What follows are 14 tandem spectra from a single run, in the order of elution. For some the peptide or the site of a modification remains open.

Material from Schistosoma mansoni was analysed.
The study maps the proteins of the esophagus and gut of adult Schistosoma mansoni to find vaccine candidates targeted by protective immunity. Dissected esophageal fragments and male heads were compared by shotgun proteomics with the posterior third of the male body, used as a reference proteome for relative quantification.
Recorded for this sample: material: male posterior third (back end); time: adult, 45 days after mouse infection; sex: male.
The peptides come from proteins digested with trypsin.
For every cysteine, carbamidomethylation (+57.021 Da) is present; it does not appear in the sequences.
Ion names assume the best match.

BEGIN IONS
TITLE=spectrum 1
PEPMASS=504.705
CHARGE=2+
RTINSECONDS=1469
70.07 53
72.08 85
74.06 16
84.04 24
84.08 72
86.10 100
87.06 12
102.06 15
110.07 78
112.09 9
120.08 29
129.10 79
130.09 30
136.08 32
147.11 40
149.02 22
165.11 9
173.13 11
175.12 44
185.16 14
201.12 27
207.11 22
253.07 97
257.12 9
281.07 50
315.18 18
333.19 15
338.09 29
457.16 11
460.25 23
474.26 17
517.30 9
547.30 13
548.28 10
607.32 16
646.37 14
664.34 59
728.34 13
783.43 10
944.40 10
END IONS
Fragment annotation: none made
Plausible peptides: no confident match

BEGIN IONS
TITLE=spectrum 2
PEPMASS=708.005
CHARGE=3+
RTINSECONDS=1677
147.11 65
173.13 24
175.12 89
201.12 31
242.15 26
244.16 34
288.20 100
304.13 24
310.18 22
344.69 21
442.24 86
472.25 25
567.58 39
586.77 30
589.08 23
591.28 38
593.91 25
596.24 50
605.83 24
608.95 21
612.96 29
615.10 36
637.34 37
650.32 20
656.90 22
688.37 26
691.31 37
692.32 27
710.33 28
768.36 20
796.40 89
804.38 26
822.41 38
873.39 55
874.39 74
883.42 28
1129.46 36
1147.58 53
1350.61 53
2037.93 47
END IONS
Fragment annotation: 796.40 y8; 596.24 b6; 822.41 b8; 691.31 b7-18; 244.16 y2; 883.42 y9
Plausible peptides: {"HQN[Deamidated]GGTLLASGNSSPSSHSGPK via the M+1 peak": "55%", "HQ[Deamidated]NGGTLLASGNSSPSSHSGPK via the M+1 peak": "5%"}

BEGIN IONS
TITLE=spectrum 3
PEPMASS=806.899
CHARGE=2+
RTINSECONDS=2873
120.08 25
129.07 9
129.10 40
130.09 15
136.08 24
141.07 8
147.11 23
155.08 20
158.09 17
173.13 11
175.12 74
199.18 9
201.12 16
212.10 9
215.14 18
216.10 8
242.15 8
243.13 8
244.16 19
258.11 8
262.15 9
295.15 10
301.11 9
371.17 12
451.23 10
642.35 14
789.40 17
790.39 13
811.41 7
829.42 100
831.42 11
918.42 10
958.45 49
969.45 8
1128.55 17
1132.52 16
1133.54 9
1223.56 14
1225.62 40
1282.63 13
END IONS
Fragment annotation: 829.42 y8; 175.12 y1; 958.45 y9; 1225.62 y12; 155.08 b2-18; 215.14 IE-28 internal; 158.09 y1-17; 1128.55 y11; 1282.63 y13; 301.11 GN[Deamidated]Q internal; 212.10 GPG internal; 243.13 IE internal; 216.10 ASG internal; 811.41 y8-18
Plausible peptides: {"ATASGPGIEPTGN[Deamidated]QVGR": "60%", "ATASGPGIEPTGNQ[Deamidated]VGR": "25%"}
These differ only in where the modification sits.

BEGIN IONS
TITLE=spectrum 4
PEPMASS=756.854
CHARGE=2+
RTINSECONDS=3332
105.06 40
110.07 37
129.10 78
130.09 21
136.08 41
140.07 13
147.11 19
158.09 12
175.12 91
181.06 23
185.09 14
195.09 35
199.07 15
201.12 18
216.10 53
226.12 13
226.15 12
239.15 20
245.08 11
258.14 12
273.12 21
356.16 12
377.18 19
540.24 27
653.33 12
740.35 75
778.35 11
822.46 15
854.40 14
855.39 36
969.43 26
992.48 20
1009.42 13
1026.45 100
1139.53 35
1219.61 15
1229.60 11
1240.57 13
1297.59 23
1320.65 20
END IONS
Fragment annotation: 1026.45 y9; 175.12 y1; 740.35 y6; 216.10 b2; 136.08 imm. Y; 855.39 y7; 1139.53 y10; 540.24 y4; 969.43 y8; 1297.59 y12; 273.12 b3; 377.18 y3; 201.12 SI internal; 199.07 b2-17; 1240.57 y11; 1009.42 y9-17; 653.33 y5; 356.16 b4-18; 158.09 y1-17
Plausible peptides: {"SQGTLGNN[Deamidated]SIYSDR": "85%", "SQGTLGN[Deamidated]NSIYSDR": "15%"}
These differ only in where the modification sits.
Bonds covered: 11 of 13; Protein match: DUF3800 domain-containing protein (G4LX23); Order taken from the database: S1-Q2, S12-D13

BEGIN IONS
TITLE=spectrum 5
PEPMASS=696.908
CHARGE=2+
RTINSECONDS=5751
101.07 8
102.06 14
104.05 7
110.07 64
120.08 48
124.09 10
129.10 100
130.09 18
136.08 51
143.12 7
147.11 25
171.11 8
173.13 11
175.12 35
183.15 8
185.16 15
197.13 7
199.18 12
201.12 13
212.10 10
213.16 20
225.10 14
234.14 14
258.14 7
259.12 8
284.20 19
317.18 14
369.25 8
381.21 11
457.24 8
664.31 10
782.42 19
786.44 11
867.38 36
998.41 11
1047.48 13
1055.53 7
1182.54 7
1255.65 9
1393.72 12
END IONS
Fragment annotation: 129.10 y1-18; 120.08 imm. F; 147.11 y1; 130.09 y1-17; 234.14 y2; 381.21 y3; 786.44 b8
Plausible peptides: {"KTVD[Methyl]SAAVILFSK": "20%", "K[Methyl]TVDSAAVILFSK": "15%"}
These differ only in where the modification sits.

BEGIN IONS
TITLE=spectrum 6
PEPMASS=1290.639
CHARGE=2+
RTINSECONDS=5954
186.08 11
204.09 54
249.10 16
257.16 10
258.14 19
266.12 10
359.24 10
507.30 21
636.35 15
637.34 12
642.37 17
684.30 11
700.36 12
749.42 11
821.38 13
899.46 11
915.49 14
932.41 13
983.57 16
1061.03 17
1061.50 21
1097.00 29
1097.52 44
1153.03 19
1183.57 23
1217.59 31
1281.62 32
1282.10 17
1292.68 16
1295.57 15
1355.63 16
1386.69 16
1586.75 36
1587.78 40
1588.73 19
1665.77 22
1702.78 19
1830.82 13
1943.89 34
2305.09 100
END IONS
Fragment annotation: 2305.09 b20; 1586.75 y14; 1943.89 y17; 1281.62 precursor-17^2; 1217.59 y21-17^2; 1097.00 y19-17^2; 507.30 b4; 258.14 y2-17; 1153.03 b20^2; 1386.69 y12; 636.35 b5; 915.49 y8; 1830.82 y16; 749.42 b6; 257.16 y2-18
Plausible peptides: {"KIQHEIEDAEERADQAEQALQK via the M+1 peak": "90%"}
Bonds covered: 7 of 21; Order taken from the database: K1-H4, E7-D8, A9-E10, E11-D14, Q15-L20, Q21-K22

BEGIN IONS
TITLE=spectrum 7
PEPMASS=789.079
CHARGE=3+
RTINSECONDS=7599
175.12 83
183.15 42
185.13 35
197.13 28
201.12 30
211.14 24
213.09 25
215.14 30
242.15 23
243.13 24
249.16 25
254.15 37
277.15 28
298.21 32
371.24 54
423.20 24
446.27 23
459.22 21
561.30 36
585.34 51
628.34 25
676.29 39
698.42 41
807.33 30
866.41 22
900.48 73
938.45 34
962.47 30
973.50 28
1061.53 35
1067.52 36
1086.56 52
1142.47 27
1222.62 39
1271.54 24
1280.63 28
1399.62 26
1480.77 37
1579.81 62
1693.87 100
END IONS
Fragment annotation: 1061.53 y9; 185.13 b2; 298.21 b3; 962.47 y8
Plausible peptides: {"IALYLLASSGENAVQTRPDSMK via the M+1 peak": "60%"}

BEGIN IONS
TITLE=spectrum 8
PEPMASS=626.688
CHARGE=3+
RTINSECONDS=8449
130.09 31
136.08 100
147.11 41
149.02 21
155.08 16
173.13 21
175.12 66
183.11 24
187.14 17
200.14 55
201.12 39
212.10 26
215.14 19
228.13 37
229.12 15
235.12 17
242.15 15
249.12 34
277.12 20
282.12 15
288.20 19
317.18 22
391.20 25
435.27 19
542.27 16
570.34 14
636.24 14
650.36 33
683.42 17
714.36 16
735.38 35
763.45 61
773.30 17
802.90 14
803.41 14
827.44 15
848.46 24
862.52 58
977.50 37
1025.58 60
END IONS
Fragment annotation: none made
Plausible peptides: no reliable match

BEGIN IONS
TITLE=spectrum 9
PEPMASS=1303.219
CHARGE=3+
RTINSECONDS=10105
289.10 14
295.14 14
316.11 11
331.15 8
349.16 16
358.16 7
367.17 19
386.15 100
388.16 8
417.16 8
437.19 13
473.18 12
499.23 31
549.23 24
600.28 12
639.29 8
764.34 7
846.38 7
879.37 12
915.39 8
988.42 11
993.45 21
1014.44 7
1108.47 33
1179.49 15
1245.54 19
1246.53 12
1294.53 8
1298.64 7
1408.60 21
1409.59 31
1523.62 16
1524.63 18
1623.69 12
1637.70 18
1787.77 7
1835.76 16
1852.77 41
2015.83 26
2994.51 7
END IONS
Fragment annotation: 386.15 PCQ internal; 1852.77 y15; 1108.47 y9; 499.23 PCQI internal; 1409.59 y11 M+1; 2015.83 y16; 1408.60 y11; 993.45 y8; 1245.54 y10; 367.17 y3; 1524.63 y12 M+1; 1637.70 y27^2; 1835.76 y15-17; 349.16 y3-18; 1523.62 y12; 437.19 WYS internal; 600.28 PCQIT internal; 473.18 SPCQ internal; 316.11 GEE internal; 846.38 y7; 358.16 EEV internal
Plausible peptides: {"MSASPCQITGEEVSQTWYSEIDYHDFTQSYHPN": "90%"}
Bonds covered: 10 of 32; Order taken from the database: M1-C6, Q7-W17, S19-I21, T27-Y30, H31-N33

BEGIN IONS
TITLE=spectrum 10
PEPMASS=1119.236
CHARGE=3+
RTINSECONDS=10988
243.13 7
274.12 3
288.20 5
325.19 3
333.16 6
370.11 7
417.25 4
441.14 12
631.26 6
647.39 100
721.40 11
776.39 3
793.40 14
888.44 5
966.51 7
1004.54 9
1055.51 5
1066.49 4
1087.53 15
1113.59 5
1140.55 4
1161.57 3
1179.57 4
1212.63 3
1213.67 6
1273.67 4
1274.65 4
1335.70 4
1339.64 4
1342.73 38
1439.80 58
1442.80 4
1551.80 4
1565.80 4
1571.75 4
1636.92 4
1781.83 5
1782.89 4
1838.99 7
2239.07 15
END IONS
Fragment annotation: 647.39 y5; 1439.80 y12; 1342.73 y11; 2239.07 b20; 793.40 b14^2; 243.13 LE internal; 966.51 b9; 1113.59 b10; 1055.51 b19^2; 325.19 PNL internal
Plausible peptides: {"KLVGDPNLEFVEM[Oxidation]PAMQPPEIQIDPYLVR via the M+1 peak": "45%", "KLVGDPNLEFVEM[Oxidation]PAMQ[Deamidated]PPEIQIDPYLVR": "15%"}

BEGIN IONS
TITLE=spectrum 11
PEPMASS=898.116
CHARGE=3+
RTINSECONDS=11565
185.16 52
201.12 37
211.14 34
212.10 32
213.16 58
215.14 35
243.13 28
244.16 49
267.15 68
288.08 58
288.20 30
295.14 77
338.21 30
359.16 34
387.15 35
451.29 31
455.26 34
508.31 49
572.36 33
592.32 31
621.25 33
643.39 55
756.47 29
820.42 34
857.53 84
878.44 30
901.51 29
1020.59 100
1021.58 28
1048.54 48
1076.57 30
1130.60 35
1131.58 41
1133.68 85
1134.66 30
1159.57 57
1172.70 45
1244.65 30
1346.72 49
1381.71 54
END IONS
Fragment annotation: 295.14 b2; 267.15 a2; 1381.71 y12; 1131.58 y10; 288.20 y2; 1244.65 y11; 901.51 y8
Plausible peptides: {"FFLIEDM[Oxidation]ANLTHLN[Deamidated]DASVLENLR": "70%", "FFLIEDM[Oxidation]ANLTHLNDASVLEN[Deamidated]LR": "10%"}
These differ only in where the modification sits.

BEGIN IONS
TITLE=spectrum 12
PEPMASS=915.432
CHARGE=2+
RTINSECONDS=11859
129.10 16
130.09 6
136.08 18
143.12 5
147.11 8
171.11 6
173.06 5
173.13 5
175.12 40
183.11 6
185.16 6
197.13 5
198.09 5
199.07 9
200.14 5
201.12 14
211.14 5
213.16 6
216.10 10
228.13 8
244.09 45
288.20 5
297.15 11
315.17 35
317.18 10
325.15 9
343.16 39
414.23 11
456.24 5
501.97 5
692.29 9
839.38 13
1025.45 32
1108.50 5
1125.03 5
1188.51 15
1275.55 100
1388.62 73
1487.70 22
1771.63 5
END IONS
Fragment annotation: 1275.55 y9; 1388.62 y10; 244.09 N[Deamidated]GA internal; 175.12 y1; 343.16 b4; 315.17 a4; 1025.45 y7; 1487.70 y11; 136.08 imm. Y; 1188.51 y8; 201.12 IS internal; 839.38 y6; 692.29 y5; 325.15 b4-18; 228.13 GAV internal; 183.11 IS-18 internal; 185.16 VI-28 internal; 171.11 AV internal; 213.16 VI internal; 173.06 N[Deamidated]G internal; 173.13 IS-28 internal; 143.12 AV-28 internal
Plausible peptides: {"VN[Deamidated]GAVISYWFCELDR": "98%"}
Bonds covered: 8 of 14; Protein match: SPARC_Ca_bdg domain-containing protein (A0A3Q0KSU7); Order taken from the database: V1-A4, C11-D14

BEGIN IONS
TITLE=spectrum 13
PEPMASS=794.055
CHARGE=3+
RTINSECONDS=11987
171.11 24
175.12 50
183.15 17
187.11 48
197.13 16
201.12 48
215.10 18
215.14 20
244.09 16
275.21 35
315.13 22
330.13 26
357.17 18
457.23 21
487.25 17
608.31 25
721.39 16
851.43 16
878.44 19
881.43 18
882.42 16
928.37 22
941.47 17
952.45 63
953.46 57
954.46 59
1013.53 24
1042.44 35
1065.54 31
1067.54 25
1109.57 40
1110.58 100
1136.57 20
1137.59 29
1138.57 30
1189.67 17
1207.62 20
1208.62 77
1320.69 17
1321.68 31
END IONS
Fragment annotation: 1208.62 y11 M+1; 952.45 y8; 187.11 y3-17^2; 275.21 y2; 1042.44 b9-17; 1065.54 y9; 608.31 y5; 315.13 b3; 928.37 b8-18; 1207.62 y11; 1136.57 y10; 357.17 GELG internal; 881.43 y7; 1320.69 y12; 721.39 y6
Plausible peptides: {"QGELGDCWLLAAIACLSMDKK via the M+1 peak": "99%"}
Bonds covered: 10 of 20; Order taken from the database: Q1-E3, L4-L9, S17-D19

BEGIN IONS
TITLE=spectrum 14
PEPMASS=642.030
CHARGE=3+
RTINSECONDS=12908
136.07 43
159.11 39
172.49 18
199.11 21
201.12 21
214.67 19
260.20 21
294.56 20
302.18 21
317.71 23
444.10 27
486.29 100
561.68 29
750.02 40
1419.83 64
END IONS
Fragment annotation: 486.29 b4-18; 159.11 y3^2; 260.20 y2; 302.18 b5^2; 201.12 b2
Plausible peptides: {"SLRFVTDRLSNLFGGLK via the M+1 peak": "25%", "SLRFVTDRLSN[Deamidated]LFGGLK": "5%"}
The extra dalton could be deamidation or an isotope peak.